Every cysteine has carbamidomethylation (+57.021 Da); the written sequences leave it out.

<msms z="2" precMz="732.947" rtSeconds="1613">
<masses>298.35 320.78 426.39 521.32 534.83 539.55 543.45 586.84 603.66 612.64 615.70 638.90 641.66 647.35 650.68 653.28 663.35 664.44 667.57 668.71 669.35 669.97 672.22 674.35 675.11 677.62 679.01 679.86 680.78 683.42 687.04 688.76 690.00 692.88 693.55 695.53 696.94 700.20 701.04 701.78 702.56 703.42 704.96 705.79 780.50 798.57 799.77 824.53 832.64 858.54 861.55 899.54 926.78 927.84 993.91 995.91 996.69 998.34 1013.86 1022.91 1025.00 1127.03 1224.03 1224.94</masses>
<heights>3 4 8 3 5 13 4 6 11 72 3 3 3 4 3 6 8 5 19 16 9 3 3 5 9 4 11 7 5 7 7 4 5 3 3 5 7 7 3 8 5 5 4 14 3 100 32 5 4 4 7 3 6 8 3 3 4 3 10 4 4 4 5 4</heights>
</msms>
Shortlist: {"KLPLSKPPLGTASR": 0.99}
Modified residues: none; Molecular formula: C66H117N19O18; Matched intensity: 51%; Bonds covered: 4 of 13; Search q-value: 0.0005; Organism: Gallus gallus
Explained peaks: 798.57 = y8; 612.64 = y12^2; 799.77 = y8 isotope; 667.57 = b6; 539.55 = b5; 603.66 = y12-H2O^2; 1013.86 = y10 or b10-H2O; 669.35 = y13^2; 926.78 = y9; 1224.03 = y12; 996.69 = y10-NH3; 1224.94 = y12 isotope; 650.68 = b6-NH3

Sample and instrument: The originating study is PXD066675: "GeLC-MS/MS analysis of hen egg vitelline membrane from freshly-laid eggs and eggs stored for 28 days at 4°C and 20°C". The sample comes from Gallus gallus. The study asks how the proteome of the hen egg vitelline membrane changes during 28 days of egg storage at 4 °C and at 20 °C. Membranes from freshly laid eggs and from stored eggs were pooled (six pools of four eggs per condition) and analysed by label-free GeLC-MS/MS in technical triplicate. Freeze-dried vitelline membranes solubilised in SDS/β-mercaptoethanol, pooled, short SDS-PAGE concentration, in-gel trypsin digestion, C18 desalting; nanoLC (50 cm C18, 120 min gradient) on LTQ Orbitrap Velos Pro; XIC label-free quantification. Conditions of this sample: strain: Lohmann Tradition laying hens; material: egg vitelline membrane; time: 28 days storage; treatment: storage at 4 °C. Proteins were proteolysed with trypsin. Data acquired on LTQ Orbitrap Velos. Low-resolution MS/MS; allow 0.5 m/z on fragment masses.